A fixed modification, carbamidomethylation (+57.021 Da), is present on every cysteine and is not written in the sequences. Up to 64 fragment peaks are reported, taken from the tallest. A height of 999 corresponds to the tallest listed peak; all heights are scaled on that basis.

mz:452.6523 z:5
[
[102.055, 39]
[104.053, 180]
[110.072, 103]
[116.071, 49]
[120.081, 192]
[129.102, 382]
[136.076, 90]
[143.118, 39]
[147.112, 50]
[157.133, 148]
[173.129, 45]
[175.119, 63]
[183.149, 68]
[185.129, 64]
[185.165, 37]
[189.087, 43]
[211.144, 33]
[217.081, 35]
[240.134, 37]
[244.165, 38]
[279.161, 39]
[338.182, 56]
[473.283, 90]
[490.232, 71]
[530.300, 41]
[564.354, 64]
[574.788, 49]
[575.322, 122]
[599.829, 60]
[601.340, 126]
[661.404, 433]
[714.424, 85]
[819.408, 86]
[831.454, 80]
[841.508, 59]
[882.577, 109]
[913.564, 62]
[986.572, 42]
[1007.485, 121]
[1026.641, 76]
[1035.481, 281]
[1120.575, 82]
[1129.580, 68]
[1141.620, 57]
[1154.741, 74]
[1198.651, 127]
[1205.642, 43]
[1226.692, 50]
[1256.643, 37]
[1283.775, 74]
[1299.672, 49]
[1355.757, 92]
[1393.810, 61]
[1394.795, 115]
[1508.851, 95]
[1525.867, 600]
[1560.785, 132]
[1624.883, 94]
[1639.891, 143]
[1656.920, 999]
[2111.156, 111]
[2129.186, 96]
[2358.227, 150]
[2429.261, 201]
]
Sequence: MKETIMNQEKLAKLQAQVR (almost certain, 99%)
PTMs: none | Monoisotopic mass: 2258.2239 Da | Precursor error: +0.5 ppm | Bonds covered: 11 of 18 | Protein match: Transcription factor BTF3 (Btf3, Q64152) | Organism: Mus musculus | Measured neutral mass: 2258.225 Da
Identified fragments: [(102.055, "immonium E"), (104.053, "immonium M"), (157.133, "int LA-CO"), (175.119, "y1"), (185.129, "int LA"), (473.283, "y4"), (490.232, "b4"), (601.340, "y5"), (714.424, "y6"), (913.564, "y8"), (1026.641, "y9"), (1154.741, "y10"), (1283.775, "y11"), (1393.810, "y12-H2O"), (1394.795, "y12-NH3"), (1508.851, "y13-NH3"), (1525.867, "y13"), (1639.891, "y14-NH3"), (1656.920, "y14"), (2111.156, "y18-NH3")]

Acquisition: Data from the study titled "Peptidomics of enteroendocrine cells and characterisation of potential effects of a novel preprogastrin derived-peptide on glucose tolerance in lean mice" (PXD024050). Species of origin: Mus musculus. Which protease was used? None; the peptides were measured undigested. Source instrument: Q Exactive.